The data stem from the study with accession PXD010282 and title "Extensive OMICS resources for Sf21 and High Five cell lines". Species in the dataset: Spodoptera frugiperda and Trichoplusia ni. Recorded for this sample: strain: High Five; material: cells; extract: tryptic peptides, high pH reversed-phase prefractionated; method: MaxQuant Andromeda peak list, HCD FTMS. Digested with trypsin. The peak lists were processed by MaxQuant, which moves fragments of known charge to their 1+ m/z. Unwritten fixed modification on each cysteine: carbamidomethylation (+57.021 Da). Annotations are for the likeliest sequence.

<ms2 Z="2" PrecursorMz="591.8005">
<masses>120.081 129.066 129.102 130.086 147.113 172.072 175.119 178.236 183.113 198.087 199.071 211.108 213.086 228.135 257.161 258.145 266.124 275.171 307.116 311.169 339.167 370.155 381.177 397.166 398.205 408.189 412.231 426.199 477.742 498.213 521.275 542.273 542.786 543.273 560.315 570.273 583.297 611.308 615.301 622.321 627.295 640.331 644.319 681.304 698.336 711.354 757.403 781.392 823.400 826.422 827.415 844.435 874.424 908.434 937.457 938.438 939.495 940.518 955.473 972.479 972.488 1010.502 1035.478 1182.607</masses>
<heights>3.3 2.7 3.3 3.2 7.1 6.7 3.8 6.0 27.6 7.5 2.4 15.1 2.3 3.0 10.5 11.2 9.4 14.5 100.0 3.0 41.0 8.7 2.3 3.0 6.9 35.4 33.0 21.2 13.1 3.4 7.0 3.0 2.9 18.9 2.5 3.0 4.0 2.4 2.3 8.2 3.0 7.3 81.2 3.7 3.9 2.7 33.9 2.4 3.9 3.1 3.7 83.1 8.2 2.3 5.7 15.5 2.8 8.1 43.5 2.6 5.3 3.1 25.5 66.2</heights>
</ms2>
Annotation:
- 147.113: y1
- 275.171: y2
- 412.231: y3
- 543.273: y4
- 644.319: y5
- 757.403: y6
- 844.435: y7
- 972.488: y8
- 211.108: b2
- 339.167: b3
- 426.199: b4
- 640.331: b6
- 908.434: b8
- 129.102: y1-H2O
- 130.086: y1-NH3
- 257.161: y2-H2O
- 258.145: y2-NH3
- 627.295: y5-NH3
- 826.422: y7-H2O
- 827.415: y7-NH3
- 955.473: y8-NH3
- 477.742: y8-H2O++
- 408.189: b4-H2O
- 521.275: b5-H2O
- 622.321: b6-H2O
- 183.113: a2
- 311.169: a3
- 398.205: a4
- 228.135: int(VQ)
- 266.124: int(HQ)
- 370.155: int(TMH)
- 397.166: int(MHQ)
- 498.213: int(TMHQ)
Peptide candidates:
1) (-17.03)-QVQSLTMHQK (99%)
Elemental formula: C50H83N15O16S | Mass error: +0.1 ppm | Intensity explained: 65% | Cleavages seen: 8 of 9 | Neutral mass: 1181.586 Da | Order not shown by the fragments: Q1-V2